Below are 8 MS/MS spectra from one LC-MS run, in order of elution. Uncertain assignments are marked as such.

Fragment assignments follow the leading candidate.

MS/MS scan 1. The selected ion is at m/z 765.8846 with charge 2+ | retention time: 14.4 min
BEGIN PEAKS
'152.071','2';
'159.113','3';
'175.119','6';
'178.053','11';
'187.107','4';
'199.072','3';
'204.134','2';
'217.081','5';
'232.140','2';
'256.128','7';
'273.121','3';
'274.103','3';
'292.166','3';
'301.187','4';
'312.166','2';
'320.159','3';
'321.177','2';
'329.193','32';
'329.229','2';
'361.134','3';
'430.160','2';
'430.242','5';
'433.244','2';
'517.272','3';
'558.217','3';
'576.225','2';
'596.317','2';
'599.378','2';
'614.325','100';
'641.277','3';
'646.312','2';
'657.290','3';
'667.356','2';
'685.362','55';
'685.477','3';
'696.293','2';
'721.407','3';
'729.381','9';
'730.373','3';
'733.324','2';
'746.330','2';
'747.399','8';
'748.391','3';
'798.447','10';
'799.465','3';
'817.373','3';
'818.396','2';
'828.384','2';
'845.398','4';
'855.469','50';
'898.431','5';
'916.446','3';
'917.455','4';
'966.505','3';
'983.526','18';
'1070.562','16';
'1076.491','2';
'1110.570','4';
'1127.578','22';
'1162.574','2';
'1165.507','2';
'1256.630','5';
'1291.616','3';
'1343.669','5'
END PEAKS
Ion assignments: a2+ = 159.113, y1+ = 175.119, b2+ = 187.107, int SE-H2O = 199.072, int SE = 217.081, y2+ = 232.140, b3-H2O+ = 256.128, int GSQ = 273.121, int SEG = 274.103, y3-NH3+ = 312.166, y3+ = 329.193, int SSEG = 361.134, y4+ = 430.242, y5+ = 517.272, y6-H2O+ = 596.317, y6+ = 614.325, b7-H2O+ = 657.290, y7-H2O+ = 667.356, y7+ = 685.362, y8+ = 798.447, b9+ = 845.398, y9+ = 855.469, b10-H2O+ = 898.431, y10-NH3+ = 966.505, y10+ = 983.526, y11+ = 1070.562, y12+ = 1127.578, y13+ = 1256.630
Best match: VSSEGSQGLAPSTPGR at M+1 - 99%
Explained intensity: 76%

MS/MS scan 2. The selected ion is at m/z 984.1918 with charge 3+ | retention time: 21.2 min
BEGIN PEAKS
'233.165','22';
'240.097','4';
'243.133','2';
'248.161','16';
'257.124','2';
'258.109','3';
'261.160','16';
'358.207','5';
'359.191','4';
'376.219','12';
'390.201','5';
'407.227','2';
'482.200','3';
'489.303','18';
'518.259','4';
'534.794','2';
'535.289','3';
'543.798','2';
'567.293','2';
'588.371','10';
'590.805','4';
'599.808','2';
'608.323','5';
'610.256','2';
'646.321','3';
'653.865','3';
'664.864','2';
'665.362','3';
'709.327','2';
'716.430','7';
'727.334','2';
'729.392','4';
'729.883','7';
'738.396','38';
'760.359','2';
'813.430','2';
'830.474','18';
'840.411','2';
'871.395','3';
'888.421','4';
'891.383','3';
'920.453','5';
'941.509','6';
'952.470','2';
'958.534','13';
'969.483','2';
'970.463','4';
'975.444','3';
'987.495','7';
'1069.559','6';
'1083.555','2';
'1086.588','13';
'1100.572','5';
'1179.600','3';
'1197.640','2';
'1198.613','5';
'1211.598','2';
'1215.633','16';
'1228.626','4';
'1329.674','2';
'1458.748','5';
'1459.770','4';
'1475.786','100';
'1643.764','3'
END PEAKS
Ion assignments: no assignments
Best match: unknown

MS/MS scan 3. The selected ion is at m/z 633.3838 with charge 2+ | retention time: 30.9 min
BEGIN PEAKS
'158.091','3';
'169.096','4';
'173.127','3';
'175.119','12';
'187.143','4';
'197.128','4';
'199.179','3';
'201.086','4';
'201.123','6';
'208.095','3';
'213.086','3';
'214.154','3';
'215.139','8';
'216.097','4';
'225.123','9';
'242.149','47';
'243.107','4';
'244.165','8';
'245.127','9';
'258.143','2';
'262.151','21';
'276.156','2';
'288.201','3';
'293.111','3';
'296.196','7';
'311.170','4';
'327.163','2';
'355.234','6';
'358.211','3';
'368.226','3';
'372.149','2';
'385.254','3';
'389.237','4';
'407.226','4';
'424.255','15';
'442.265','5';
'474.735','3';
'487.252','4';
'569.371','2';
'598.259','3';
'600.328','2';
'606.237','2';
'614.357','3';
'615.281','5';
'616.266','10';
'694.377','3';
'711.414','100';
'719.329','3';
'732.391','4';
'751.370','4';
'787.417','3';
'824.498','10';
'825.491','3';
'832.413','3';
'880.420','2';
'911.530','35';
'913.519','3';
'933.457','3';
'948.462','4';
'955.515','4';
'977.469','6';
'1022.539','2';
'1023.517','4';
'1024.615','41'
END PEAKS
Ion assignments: y1-NH3+ = 158.091, int AP = 169.096, int IS-CO = 173.127, y1+ = 175.119, int IS = 201.123, a2+ = 214.154, b2-NH3+ = 225.123, b2+ = 242.149, y2+ = 288.201, int AAAP = 311.170, int P[+15.9949]AAA = 327.163, b3+ = 355.234, y3-NH3+ = 368.226, y3+ = 385.254, b4-H2O+ = 424.255, b4+ = 442.265, y7+ = 711.414, y8+ = 824.498, y9+ = 911.530, y10+ = 1024.615
Best match: LQISIP[+15.9949]AAAPIR - 45%

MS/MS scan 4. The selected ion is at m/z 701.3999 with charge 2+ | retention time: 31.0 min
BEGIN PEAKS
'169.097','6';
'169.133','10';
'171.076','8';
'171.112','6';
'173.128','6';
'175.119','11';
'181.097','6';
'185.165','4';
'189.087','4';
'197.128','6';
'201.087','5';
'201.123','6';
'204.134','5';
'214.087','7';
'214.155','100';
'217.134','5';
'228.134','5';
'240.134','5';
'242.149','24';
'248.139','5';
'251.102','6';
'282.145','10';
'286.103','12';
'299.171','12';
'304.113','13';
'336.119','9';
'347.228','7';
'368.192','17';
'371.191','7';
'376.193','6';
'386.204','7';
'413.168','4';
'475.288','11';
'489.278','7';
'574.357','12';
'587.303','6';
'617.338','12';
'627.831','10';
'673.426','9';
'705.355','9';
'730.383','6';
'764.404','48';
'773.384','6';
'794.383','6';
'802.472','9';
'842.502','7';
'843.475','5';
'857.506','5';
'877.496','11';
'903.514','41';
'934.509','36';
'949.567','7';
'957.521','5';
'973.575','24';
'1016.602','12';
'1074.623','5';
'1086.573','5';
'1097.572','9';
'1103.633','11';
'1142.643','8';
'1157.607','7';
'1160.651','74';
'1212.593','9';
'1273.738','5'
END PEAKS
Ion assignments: int LG = 171.112, int SI-CO = 173.128, int SI = 201.123, a2+ = 214.155, int VQ = 228.134, b2+ = 242.149, b3+ = 299.171, y3+ = 347.228, b4-H2O+ = 368.192, b4+ = 386.204, y4+ = 475.288, y5+ = 574.357, y6+ = 673.426, y7+ = 802.472, y8+ = 903.514, y9+ = 1016.602, y10+ = 1103.633, y11-H2O+ = 1142.643, y11+ = 1160.651, y12+ = 1273.738
Best match: [+57.0215]-ALGSITEVVQTVK - 75%

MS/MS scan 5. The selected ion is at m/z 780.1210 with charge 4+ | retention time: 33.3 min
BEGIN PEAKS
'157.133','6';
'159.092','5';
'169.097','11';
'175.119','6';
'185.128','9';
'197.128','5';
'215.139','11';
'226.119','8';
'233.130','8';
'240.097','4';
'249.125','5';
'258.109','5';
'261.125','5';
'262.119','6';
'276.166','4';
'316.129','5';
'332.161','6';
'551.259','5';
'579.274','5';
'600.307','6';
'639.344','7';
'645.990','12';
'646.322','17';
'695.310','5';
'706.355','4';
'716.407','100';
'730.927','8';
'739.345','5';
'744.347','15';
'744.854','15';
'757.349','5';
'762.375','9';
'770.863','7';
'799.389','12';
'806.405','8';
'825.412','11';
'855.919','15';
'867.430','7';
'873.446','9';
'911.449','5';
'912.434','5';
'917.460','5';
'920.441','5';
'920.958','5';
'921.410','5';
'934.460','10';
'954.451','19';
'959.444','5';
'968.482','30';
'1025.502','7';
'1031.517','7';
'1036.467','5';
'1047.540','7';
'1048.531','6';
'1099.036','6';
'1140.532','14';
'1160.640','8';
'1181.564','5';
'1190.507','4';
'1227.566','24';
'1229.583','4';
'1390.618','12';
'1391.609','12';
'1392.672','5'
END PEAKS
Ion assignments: a2+ = 215.139, y16+++ = 645.990, y16+++ isotope = 646.322, y11++ = 706.355, b6+ = 757.349, y13++ = 799.389, y14++ = 855.919, y15-NH3++ = 911.449, y16++ = 968.482, y17++ = 1025.502, y18++ = 1099.036
Best match: ELEQQEYFNPQIADEEREKGNQFFK at M+1 - 90%
Explained intensity: 20%

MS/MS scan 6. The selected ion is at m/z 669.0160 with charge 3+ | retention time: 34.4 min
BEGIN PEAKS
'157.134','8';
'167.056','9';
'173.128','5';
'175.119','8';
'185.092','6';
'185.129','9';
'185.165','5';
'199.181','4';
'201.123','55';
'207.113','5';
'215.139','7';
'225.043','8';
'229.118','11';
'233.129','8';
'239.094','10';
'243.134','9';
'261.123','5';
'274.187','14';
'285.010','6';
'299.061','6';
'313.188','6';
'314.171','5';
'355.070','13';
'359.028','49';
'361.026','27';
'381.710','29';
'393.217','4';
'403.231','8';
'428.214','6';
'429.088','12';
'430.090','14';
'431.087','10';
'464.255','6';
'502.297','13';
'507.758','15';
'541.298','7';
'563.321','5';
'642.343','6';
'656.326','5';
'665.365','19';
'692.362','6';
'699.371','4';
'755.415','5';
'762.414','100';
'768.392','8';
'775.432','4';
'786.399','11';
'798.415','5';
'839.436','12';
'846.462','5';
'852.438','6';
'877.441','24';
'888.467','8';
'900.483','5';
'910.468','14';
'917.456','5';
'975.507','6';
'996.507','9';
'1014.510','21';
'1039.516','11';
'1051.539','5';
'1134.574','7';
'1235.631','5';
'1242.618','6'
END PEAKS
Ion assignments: y1+ = 175.119, int PS = 185.092, a2+ = 201.123, int IT = 215.139, b2+ = 229.118, int PY-CO = 233.129, int PY = 261.123, y2+ = 274.187, int PSK = 313.188, y6++ = 381.710, y3+ = 403.231, int PSKD = 428.214, y4+ = 502.297, b10++ = 507.758, b5+ = 541.298, int PSKDIT = 642.343, b6+ = 656.326, y5+ = 665.365, y6+ = 762.414, b8-H2O+ = 852.438, y7+ = 877.441, y16++ = 888.467, b10-H2O+ = 996.507, b10+ = 1014.510, y10+ = 1134.574, y11+ = 1235.631, b12+ = 1242.618
Best match: DLPSKDITGSLDPYVEVR at M+1 - 50%; or DLPSKDLTGSLDPYVEVR at M+1 - 50%
The sequence fits with Ile and with Leu.

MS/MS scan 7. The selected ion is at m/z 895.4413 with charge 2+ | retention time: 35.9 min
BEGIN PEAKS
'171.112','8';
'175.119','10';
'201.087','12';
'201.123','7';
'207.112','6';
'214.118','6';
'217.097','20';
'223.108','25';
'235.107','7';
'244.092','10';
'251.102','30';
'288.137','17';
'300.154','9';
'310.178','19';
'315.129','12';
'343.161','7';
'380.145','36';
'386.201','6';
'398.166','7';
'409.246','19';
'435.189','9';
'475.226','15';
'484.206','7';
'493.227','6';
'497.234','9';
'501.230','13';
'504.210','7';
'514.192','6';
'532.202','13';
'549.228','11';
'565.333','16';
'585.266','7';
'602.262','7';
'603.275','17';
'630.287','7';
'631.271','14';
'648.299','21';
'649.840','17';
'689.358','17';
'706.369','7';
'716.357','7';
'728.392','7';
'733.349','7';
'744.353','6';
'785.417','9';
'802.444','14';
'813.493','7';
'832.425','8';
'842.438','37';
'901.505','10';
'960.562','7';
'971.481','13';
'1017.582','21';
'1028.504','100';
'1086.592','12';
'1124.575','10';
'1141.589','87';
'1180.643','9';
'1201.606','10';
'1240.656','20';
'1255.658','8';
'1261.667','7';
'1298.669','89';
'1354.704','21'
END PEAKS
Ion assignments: int LG = 171.112, int AE = 201.087, a2+ = 207.112, int NV = 214.118, b2-H2O+ = 217.097, b2+ = 235.107, int EN = 244.092, b3-H2O+ = 288.137, int LGE = 300.154, y2+ = 310.178, int AEN = 315.129, int ENV = 343.161, y3+ = 409.246, b4+ = 435.189, b5-NH3+ = 532.202, b5+ = 549.228, y5+ = 565.333, b6-H2O+ = 630.287, b6-NH3+ = 631.271, b6+ = 648.299, y6+ = 728.392, b7-NH3+ = 744.353, y7+ = 785.417, y8+ = 842.438, y9+ = 971.481, y10+ = 1028.504, y11-NH3+ = 1124.575, y11+ = 1141.589, y12+ = 1240.656, y13+ = 1354.704
Best match: FSAENVLGEGGYGVVYK at M+1 - 99%
Explained intensity: 54%

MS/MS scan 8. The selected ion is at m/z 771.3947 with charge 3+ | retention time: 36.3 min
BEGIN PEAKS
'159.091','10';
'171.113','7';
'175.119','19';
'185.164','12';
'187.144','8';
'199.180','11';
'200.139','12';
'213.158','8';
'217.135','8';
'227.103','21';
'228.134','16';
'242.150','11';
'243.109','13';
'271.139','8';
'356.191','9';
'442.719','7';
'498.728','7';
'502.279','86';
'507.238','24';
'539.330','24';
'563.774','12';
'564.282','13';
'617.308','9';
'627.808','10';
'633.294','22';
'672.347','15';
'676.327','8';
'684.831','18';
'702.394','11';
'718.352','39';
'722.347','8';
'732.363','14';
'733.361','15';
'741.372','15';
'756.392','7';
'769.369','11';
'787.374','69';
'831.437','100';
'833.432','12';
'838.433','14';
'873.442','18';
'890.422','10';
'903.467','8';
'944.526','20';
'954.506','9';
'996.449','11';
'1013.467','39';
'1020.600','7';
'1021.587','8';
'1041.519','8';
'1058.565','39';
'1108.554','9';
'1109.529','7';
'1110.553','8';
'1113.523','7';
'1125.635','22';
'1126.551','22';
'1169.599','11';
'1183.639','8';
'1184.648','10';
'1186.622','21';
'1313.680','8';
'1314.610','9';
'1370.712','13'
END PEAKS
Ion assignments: y1+ = 175.119, int NI-CO = 200.139, int PE = 227.103, int NI = 228.134, int IQ = 242.150, int QN = 243.109, int IQN = 356.191, b8++ = 442.719, b9-NH3++ = 498.728, y4+ = 502.279, b9++ = 507.238, b10++ = 563.774, y5+ = 617.308, b11++ = 627.808, b6+ = 672.347, b12++ = 684.831, y6+ = 718.352, b13-H2O++ = 732.363, b13++ = 741.372, b7-H2O+ = 769.369, b7+ = 787.374, y7+ = 831.437, y8+ = 944.526, b9-NH3+ = 996.449, b9+ = 1013.467, y9+ = 1058.565, b10-H2O+ = 1108.554, b10-NH3+ = 1109.529, b10+ = 1126.551, y10-NH3+ = 1169.599, y10+ = 1186.622
Best match: QAK[+14.0157]AMQDPEIQNILTDPVMR - 60%; or QAKAMQD[+14.0157]PEIQNILTDPVMR - 25%
Localization is not certain.

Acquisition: Species: Nicotiana benthamiana. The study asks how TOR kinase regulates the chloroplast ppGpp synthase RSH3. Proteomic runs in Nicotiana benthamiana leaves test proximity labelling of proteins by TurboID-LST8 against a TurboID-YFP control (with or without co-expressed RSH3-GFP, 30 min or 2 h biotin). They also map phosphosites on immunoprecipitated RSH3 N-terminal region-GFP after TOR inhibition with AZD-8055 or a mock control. Conditions of this sample: material: leaf; treatment: biotin labelling; extract: streptavidin enrichment of biotinylated proteins. Protease used: trypsin. Instrument = Q Exactive; fragmentation = HCD.